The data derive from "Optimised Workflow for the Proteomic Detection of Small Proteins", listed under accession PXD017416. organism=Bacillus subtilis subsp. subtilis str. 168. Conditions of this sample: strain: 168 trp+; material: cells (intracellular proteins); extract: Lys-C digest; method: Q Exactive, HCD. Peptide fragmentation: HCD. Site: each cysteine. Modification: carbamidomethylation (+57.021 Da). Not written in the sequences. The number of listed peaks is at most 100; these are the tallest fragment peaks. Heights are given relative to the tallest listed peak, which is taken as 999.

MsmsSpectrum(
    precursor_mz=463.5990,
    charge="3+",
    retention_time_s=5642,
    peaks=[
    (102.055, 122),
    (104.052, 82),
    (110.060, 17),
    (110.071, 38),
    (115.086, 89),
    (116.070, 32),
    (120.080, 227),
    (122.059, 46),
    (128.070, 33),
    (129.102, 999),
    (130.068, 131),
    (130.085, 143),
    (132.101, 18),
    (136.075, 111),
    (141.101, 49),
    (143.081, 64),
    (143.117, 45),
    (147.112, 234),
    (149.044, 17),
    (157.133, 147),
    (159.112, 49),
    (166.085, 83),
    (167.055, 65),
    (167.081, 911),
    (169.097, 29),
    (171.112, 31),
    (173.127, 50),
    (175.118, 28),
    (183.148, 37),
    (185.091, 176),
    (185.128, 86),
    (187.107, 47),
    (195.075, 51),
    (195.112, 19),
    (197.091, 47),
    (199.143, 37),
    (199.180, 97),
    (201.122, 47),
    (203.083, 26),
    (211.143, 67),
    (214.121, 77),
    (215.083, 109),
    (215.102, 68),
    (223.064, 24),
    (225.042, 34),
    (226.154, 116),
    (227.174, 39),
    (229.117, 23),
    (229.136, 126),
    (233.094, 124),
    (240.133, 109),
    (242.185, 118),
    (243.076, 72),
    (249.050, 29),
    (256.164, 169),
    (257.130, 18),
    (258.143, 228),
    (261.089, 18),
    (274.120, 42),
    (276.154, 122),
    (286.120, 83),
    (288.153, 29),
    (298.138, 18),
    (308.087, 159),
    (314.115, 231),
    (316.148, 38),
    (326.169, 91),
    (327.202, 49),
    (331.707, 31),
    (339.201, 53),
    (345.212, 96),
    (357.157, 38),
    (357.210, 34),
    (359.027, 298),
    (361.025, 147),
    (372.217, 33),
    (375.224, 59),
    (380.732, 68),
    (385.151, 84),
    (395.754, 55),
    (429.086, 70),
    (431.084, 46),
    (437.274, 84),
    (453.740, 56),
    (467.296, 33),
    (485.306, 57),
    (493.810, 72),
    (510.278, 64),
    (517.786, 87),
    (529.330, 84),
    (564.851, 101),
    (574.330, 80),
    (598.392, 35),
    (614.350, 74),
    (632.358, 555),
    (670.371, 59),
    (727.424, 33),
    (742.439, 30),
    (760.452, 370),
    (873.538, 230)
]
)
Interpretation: EMAAILKGLSVEK
Confidence in the match: 0.99
PTMs: none; Elemental formula: C61H109N15O19S; Calculated mass: 1387.7745 Da; Precursor mass error: +0.5 ppm; Matched intensity: 46%; Cleavages seen: 9 of 12; Protein: Large ribosomal subunit protein uL4 (rplD, P42921); Stretches of unproven order: E1-M2, G8-S10
Fragment annotation:
129.102	y1-H2O+
632.358	y6+
760.452	y7+
147.112	y1+
314.115	b3-H2O+
873.538	y8+
258.143	y2-H2O+
256.164	int AAI
130.085	y1-NH3+
130.068	y2-NH3++
233.094	a2+
102.055	a1+
276.154	y2+
564.851	y11++
529.330	y10++
385.151	b4-H2O+
437.274	y8++
104.052	imm M
614.350	y6-H2O+
243.076	b2-H2O+
493.810	y9++
380.732	y7++
375.224	y3+
485.306	y9-NH3++
274.120	int MAA
316.148	int SVE
357.210	y3-H2O+
372.217	y7-NH3++
742.439	y7-H2O+
261.089	b2+
298.138	int SVE-H2O